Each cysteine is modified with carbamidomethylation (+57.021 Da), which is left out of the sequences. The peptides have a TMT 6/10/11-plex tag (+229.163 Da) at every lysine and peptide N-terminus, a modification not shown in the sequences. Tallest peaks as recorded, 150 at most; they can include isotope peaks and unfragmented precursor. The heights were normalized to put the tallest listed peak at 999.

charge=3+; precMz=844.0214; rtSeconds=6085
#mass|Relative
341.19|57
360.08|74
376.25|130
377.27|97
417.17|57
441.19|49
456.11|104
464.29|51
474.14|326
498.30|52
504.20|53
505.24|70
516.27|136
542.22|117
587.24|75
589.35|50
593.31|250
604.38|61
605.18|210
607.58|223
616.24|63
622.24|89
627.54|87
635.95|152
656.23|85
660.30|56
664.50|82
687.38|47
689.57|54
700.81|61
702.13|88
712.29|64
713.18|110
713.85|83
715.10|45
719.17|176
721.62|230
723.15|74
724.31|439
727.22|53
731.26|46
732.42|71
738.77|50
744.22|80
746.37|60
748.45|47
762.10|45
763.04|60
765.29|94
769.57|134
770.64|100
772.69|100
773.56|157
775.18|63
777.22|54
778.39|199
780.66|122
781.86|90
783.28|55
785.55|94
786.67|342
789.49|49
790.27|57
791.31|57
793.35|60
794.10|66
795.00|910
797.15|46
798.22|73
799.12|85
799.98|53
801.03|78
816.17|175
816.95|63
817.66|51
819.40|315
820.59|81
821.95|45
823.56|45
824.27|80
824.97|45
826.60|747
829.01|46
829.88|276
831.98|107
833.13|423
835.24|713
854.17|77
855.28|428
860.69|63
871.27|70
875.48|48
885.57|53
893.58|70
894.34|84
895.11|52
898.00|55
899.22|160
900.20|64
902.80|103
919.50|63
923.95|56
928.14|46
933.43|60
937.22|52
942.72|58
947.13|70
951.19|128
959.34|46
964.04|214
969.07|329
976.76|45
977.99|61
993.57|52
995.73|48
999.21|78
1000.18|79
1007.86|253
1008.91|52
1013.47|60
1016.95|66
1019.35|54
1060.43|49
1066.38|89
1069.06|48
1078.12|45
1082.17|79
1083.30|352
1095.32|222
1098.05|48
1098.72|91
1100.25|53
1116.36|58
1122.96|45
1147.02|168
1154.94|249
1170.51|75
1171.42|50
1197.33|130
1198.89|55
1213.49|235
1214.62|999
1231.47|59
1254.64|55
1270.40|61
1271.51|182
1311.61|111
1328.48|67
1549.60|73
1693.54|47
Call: FSEMMNNMGGDEDVDLPEVDG (confidence 99%)
Mods: only the fixed ones
Formula: C101[13C]4H161N24[15N]O41S3
Mass error: -4.9 ppm
Bond coverage: 11 of 20
Protein match: Prostaglandin E synthase 3 (PTGES3, Q15185)
Taxon: Homo sapiens
Precursor neutral mass: 2529.042 Da
Cleavage: one end was not made by the enzyme
Residues whose order the peaks leave open: F1-S2, D11-E12, D13-V14, D15-L16, P17-G21
Matched peaks: y5 (516.27), y7 (744.22), b2 (464.29), b3 (593.31), b4 (724.31), b5 (855.28), b7 (1083.30), b8 (1214.62), b9 (1271.51), b10 (1328.48), b12^2+ (786.67), b14^2+ (894.34), b16^2+ (1007.86), b7-NH3 (1066.38), b13-H2O^2+ (835.24), b15^2+ or b6-H2O (951.19)

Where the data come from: Organism(s): Homo sapiens. Conditions of this sample: strain: HEK293T; material: cells; extract: phosphopeptide enrichment (Fe-NTA); fraction: 4. The proteins had been digested by trypsin. These are CID spectra acquired on Orbitrap Fusion Lumos. Fragments were measured at unit resolution, so match them within 0.5 m/z.